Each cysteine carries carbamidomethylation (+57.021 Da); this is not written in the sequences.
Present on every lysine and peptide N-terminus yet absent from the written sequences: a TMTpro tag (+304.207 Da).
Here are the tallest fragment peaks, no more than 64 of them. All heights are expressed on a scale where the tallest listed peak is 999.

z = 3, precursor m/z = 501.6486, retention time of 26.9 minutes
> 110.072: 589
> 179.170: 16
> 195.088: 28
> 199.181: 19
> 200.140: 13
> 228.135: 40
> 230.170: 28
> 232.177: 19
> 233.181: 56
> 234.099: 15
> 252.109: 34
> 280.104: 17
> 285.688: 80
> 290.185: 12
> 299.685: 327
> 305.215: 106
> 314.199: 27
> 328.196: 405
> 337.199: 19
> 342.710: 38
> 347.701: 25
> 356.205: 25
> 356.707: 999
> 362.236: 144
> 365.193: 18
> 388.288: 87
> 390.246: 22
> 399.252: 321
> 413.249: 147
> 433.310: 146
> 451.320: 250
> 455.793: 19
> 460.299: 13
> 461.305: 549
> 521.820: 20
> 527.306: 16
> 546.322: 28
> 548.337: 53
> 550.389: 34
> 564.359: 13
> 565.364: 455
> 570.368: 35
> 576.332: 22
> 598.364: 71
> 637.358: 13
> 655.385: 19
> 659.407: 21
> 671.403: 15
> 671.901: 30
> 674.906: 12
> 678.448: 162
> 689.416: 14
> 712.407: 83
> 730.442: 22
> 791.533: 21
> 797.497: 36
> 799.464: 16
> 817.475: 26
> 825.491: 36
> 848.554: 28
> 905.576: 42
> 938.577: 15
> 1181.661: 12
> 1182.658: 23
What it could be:
1. GVHGGLINK, 0.95
Modifications: only the fixed ones; Mass error: +0.9 ppm; Explained intensity: 81%; Precursor neutral mass: 1501.924 Da
Fragment matches: 110.072 -> H immonium, 195.088 -> int(HG), 200.140 -> int(IN-CO), 228.135 -> int(IN), 252.109 -> int(HGG), 299.685 -> b3++, 305.215 -> whole tag, 328.196 -> b4++, 347.701 -> b5-H2O++, 356.707 -> b5++, 362.236 -> b1, 365.193 -> int(HGGL), 413.249 -> b6++, 433.310 -> a2, 451.320 -> y1, 461.305 -> b2, 521.820 -> y7++, 548.337 -> y2-NH3, 565.364 -> y2, 570.368 -> a3, 598.364 -> b3, 655.385 -> b4, 678.448 -> y3, 712.407 -> b5, 791.533 -> y4, 797.497 -> a6, 825.491 -> b6, 848.554 -> y5, 905.576 -> y6, 938.577 -> b7

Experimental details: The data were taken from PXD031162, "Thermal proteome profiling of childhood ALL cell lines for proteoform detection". The sample was prepared from Homo sapiens. Digestion was done with trypsin. Fragmentation was carried out by HCD, with Q Exactive HF as the instrument.